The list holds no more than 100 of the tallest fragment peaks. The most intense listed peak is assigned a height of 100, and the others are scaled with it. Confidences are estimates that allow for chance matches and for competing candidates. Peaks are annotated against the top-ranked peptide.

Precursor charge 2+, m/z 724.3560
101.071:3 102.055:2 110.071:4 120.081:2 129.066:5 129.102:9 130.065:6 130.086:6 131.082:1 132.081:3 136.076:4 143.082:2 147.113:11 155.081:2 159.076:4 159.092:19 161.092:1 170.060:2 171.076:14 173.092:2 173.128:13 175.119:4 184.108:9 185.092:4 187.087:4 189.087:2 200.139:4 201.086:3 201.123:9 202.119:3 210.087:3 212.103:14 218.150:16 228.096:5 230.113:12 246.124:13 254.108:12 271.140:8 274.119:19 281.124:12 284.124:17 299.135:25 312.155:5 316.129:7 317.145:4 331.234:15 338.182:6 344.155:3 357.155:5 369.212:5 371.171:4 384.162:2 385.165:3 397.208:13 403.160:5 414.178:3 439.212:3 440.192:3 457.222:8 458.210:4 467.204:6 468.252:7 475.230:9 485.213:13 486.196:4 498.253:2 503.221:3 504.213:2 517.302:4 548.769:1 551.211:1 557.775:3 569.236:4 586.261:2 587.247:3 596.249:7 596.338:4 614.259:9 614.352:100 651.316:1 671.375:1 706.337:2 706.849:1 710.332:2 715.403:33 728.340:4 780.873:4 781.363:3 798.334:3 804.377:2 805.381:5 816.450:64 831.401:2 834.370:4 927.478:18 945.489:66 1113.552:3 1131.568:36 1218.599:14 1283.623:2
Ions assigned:
- a2, 101.071
- Imm-E, 102.055
- b2, 129.066
- y1-H2O, 129.102
- y1-NH3, 130.086
- internal GT-CO, 131.082
- y1, 147.113
- internal PG, 155.081
- internal GT, 159.076
- Imm-W, 159.092
- internal TS-CO, 161.092
- internal TS-H2O, 171.076
- internal TS, 189.087
- y2-H2O, 200.139
- y2-NH3, 201.123
- a3, 202.119
- b3-H2O, 212.103
- y2, 218.150
- b3, 230.113
- internal SW-CO, 246.124
- internal SW, 274.119
- internal PGE, 284.124
- b4-H2O, 299.135
- internal WE, 316.129
- b4, 317.145
- y3, 331.234
- internal PGEI, 397.208
- internal SWE, 403.160
- a5, 475.230
- b5-H2O, 485.213
- b5, 503.221
- internal TSWE, 504.213
- y5, 517.302
- y10-NH3(2+), 557.775
- y6-H2O, 596.338
- b6-H2O, 614.259
- y6, 614.352
- y12-H2O(2+), 651.316
- y7, 715.403
- y8, 816.450
- b8, 834.370
- y9-H2O, 927.478
- y9, 945.489
- y10-H2O, 1113.552
- y10, 1131.568
- y11, 1218.599
Proposed peptide: AGTSWETTPGEIAK
Match probability: 0.99
Calculated monoisotopic mass: 1446.6991 Da; Mass error: -1.1 ppm; Explained intensity: 74%; Cleavages seen: 11 of 13; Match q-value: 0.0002; From protein: threonine--tRNA ligase (BJF96_g10017, A0A2J8FLJ8); Location: 99-112; Organism: Verticillium dahliae; Precursor neutral mass: 1446.697 Da; Order not shown by the fragments: A1-G2, G10-E11

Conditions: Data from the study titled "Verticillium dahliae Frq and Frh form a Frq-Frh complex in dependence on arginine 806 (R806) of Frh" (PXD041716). Taxon: Verticillium dahliae JR2. Sample conditions: strain: JR2; material: mycelium; medium: simulated xylem medium; time: 2 days; extract: GFP pull-down eluate. Proteins were proteolysed with trypsin. Instrument for these spectra: Q Exactive HF. Fragments with a clear isotope pattern were recalculated as singly charged ions.